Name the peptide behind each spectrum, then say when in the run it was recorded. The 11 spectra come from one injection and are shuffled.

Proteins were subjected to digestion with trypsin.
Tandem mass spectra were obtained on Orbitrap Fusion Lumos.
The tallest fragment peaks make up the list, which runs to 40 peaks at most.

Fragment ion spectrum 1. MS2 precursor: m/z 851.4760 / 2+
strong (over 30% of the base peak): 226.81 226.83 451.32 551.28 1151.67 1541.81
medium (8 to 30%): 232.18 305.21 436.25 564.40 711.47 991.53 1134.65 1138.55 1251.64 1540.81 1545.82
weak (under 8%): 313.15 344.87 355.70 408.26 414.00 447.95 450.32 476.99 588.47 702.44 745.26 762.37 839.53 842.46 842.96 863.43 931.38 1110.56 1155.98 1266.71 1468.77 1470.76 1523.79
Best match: [TMTpro]-MDPNTQFLK[TMTpro]
P(correct): 0.99
Peak labels:
551.28 → b(2)
1151.67 → y(7)
451.32 → y(1)
436.25 → b(1)
564.40 → y(2)
711.47 → y(3)
305.21 → intact tag
1251.64 → b(8)
1138.55 → b(7)
1134.65 → y(7)-NH3
1266.71 → y(8)
762.37 → b(4)
408.26 → a(1)
842.96 → parent-NH3++
863.43 → b(5)
1110.56 → a(7)
842.46 → parent-H2O++
313.15 → internal PNT
839.53 → y(4)
Elution time: 67.2 minutes

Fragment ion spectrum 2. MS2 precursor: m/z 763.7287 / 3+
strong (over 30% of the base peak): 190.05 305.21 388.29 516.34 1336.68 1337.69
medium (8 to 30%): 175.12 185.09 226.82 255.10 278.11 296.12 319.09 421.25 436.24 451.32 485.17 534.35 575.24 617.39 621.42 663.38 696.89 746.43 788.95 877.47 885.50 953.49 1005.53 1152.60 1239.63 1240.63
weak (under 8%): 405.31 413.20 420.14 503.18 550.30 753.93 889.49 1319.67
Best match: [Acetyl]-M[Oxidation]ETTK[TMTpro]PSFQDVLEFVR
P(correct): 0.99
Peak labels:
1337.69 → y(11) iso1
1336.68 → y(11)
190.05 → b(1)
305.21 → intact tag
877.47 → y(7)
319.09 → b(2)
663.38 → y(5)
421.25 → y(3)
1005.53 → y(8)
617.39 → internal K[TMTpro]PS
575.24 → internal PSFQD
1240.63 → y(10) iso1
1152.60 → y(9)
953.49 → b(5)
255.10 → b(2)-CH4SO
175.12 → y(1)
1239.63 → y(10)
503.18 → b(4)-H2O
889.49 → b(5)-CH4SO
550.30 → y(4)
420.14 → b(3)
Elution time: 87.2 minutes

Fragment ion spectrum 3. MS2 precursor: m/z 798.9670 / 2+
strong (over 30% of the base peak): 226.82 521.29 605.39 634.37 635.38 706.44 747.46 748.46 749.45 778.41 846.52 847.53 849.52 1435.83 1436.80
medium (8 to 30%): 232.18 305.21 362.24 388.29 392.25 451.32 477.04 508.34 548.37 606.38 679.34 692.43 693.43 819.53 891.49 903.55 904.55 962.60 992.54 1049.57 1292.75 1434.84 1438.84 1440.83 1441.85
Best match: [TMTpro]-GEGMVLTGPK[TMTpro]
P(correct): 0.99
Peak labels:
706.44 → y(4)
778.41 → b(5)
605.39 → y(3)
548.37 → y(2)
819.53 → y(5)
679.34 → b(4)
891.49 → b(6)
992.54 → b(7)
451.32 → y(1)
305.21 → intact tag
1049.57 → b(8)
362.24 → b(1)
Looks chimeric with: [TMTpro]-SEILVGPSGK[TMTpro], 2+, precursor 797.98. Ions: y(2) 508.34, b(2) 521.29, b(3) 634.37, y(4) 692.43, b(4) 747.46, y(5) 749.45, b(5) 846.52, b(6) 903.55
Elution time: 60.5 minutes

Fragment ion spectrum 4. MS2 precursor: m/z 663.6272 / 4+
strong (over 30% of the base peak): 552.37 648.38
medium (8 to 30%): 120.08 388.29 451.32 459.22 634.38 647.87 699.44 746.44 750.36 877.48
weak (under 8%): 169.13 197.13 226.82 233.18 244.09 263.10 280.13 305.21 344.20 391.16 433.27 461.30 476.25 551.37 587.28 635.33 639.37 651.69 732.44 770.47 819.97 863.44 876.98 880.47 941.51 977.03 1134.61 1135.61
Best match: [TMTpro]-QSDDLK[TMTpro]PVFDQAFTK[TMTpro]
P(correct): 0.99
Peak labels:
648.38 → b(6)++
552.37 → y(2)
451.32 → y(1)
699.44 → y(3)
750.36 → b(4)
746.44 → b(8)++
877.48 → b(10)++
120.08 → immonium F
459.22 → internal PVFD
305.21 → intact tag
770.47 → y(4)
197.13 → internal PV
169.13 → internal PV-CO
941.51 → b(11)++
433.27 → b(1)
587.28 → internal PVFDQ
639.37 → b(6)-H2O++
819.97 → b(9)++
635.33 → b(3)
863.44 → b(5)
344.20 → internal PVF
391.16 → internal FDQ
977.03 → b(12)++
244.09 → internal DQ
263.10 → internal FD
Elution time: 76.0 minutes

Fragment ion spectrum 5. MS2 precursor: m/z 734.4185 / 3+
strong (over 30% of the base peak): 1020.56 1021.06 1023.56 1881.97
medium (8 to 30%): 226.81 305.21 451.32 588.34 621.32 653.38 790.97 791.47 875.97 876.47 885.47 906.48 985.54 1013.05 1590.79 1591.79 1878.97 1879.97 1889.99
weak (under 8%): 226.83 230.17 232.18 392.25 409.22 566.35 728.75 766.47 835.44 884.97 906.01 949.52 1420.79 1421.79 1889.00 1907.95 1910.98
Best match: [TMTpro]-SNDITALRPYLSDK[TMTpro]
P(correct): 0.99
Peak labels:
621.32 → b(3)
876.47 → b(13)++ iso1
451.32 → y(1)
791.47 → y(11)++ iso1
875.97 → b(13)++
588.34 → b(8)++
790.97 → y(11)++
653.38 → y(3)
906.48 → b(6)
305.21 → intact tag
766.47 → y(4)
835.44 → b(5)
392.25 → b(1)
566.35 → y(2)
728.75 → parent-NH3+++
Elution time: 68.6 minutes

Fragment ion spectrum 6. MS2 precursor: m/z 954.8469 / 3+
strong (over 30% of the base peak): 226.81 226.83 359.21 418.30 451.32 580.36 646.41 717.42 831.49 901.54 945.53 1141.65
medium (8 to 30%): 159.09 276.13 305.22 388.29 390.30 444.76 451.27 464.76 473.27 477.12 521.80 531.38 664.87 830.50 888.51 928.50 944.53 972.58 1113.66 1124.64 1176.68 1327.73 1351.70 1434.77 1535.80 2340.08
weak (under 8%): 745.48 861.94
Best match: [TMTpro]-LIDANGGPVWTEEGFAALHEK[TMTpro]
P(correct): 0.99
Peak labels:
945.53 → b(7)
717.42 → y(3)
1141.65 → b(9)
580.36 → y(2)
451.32 → y(1)
646.41 → b(3)
831.49 → b(5)
418.30 → b(1)
901.54 → y(5)
359.21 → y(3)++
830.50 → y(4)
972.58 → y(6)
451.27 → y(5)++
531.38 → b(2)
1113.66 → a(9)
1176.68 → y(8)
305.22 → intact tag
1535.80 → y(11)
159.09 → immonium W
888.51 → b(6)
390.30 → a(1)
1327.73 → b(10)
928.50 → b(7)-NH3
1434.77 → y(10)
276.13 → internal GFA
Elution time: 83.9 minutes

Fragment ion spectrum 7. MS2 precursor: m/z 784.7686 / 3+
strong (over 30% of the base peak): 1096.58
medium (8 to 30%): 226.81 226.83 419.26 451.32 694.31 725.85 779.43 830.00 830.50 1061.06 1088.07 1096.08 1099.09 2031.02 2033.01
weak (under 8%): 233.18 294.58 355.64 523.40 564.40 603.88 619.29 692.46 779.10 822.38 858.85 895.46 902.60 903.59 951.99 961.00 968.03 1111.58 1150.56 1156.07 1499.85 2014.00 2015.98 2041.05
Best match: [TMTpro]-NC[Carbamidomethyl]DQTGGLSGRPLQLK[TMTpro]
P(correct): 0.99
Peak labels:
694.31 → b(3)
451.32 → y(1)
830.50 → y(13)++ iso1
779.43 → parent-NH3+++ iso1
830.00 → y(13)++
419.26 → b(1)
725.85 → b(11)++
564.40 → y(2)
902.60 → y(5)
779.10 → parent-NH3+++
822.38 → b(4)
1150.56 → b(8)
692.46 → y(3)
Elution time: 56.7 minutes

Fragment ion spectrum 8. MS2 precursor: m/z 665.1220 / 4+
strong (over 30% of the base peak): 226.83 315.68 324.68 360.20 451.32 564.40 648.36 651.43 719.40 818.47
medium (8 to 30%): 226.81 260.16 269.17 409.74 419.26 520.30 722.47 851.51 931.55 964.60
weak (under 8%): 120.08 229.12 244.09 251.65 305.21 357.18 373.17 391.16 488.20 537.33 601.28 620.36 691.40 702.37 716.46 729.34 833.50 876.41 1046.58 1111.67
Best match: [TMTpro]-NTQAVLDGSLDQFIEASLK[TMTpro]
P(correct): 0.99
Peak labels:
719.40 → b(4)
451.32 → y(1)
818.47 → b(5)
651.43 → y(3)
648.36 → b(3)
564.40 → y(2)
851.51 → y(5)
722.47 → y(4)
419.26 → b(1)
520.30 → b(2)
931.55 → b(6)
964.60 → y(6)
244.09 → internal DQ
120.08 → immonium F
391.16 → internal DQF
833.50 → y(5)-H2O
1046.58 → b(7)
691.40 → a(4)
305.21 → intact tag
373.17 → internal LDGS
1111.67 → y(7)
357.18 → internal LDQ
702.37 → b(4)-NH3
620.36 → y(8)++
229.12 → internal LD
Elution time: 91.6 minutes

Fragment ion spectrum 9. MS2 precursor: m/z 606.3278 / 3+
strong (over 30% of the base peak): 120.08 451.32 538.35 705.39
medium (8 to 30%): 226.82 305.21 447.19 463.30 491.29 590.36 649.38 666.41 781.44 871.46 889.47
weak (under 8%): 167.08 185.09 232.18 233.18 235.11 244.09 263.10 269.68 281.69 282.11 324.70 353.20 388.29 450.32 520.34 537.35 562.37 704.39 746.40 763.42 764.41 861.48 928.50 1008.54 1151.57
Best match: [TMTpro]-WVDPSFDQSK[TMTpro]
P(correct): 0.99
Peak labels:
705.39 → b(3)
538.35 → y(2)
451.32 → y(1)
120.08 → immonium F
491.29 → b(1)
590.36 → b(2)
871.46 → b(5)-H2O
889.47 → b(5)
649.38 → y(3)-NH3
781.44 → y(4)
666.41 → y(3)
447.19 → internal DPSF
463.30 → a(1)
305.21 → intact tag
324.70 → y(3)-H2O++
861.48 → a(5)
185.09 → internal PS
263.10 → internal FD
167.08 → internal PS-H2O
244.09 → internal DQ
235.11 → internal SF
1151.57 → b(7)
928.50 → y(5)
763.42 → y(4)-H2O
562.37 → a(2)
764.41 → y(4)-NH3
520.34 → y(2)-H2O
269.68 → y(2)++
Elution time: 69.7 minutes

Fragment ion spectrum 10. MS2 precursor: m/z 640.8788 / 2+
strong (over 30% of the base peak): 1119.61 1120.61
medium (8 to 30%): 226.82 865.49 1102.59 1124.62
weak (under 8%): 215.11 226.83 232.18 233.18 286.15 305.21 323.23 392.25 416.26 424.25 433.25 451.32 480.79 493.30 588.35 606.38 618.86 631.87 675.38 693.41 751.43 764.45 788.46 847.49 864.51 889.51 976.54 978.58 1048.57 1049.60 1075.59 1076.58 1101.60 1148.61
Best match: [TMTpro]-STLSATLAGR
P(correct): 0.99
Peak labels:
865.49 → b(6)
631.87 → parent-H2O++
847.49 → b(6)-H2O
889.51 → y(9)
693.41 → b(4)
305.21 → intact tag
392.25 → b(1)
675.38 → y(7)
764.45 → b(5)
788.46 → y(8)
606.38 → b(3)
286.15 → y(3)-NH3
215.11 → y(2)-NH3
588.35 → y(6)
493.30 → b(2)
978.58 → b(7)
416.26 → y(4)
Elution time: 52.8 minutes

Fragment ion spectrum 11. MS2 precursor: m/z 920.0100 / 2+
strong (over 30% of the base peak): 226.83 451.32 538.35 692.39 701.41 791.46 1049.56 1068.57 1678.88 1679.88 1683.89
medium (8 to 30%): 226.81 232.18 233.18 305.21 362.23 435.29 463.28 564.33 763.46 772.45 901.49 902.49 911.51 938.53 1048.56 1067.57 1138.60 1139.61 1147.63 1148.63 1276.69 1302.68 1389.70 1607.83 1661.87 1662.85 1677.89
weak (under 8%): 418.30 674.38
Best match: [TMTpro]-GTTQVFEAYSK[TMTpro]
P(correct): 0.99
Peak labels:
538.35 → y(2)
791.46 → b(5)
692.39 → b(4)
451.32 → y(1)
1068.57 → b(7) iso1
701.41 → y(3)
1049.56 → b(7)-H2O
772.45 → y(4)
1067.57 → b(7)
1048.56 → y(6)
305.21 → intact tag
938.53 → b(6)
564.33 → b(3)
1138.60 → b(8)
902.49 → y(5) iso1
362.23 → b(1)
463.28 → b(2)
901.49 → y(5)
1148.63 → y(7) iso1
763.46 → a(5)
1147.63 → y(7)
435.29 → a(2)
674.38 → b(4)-H2O
Elution time: 62.4 minutes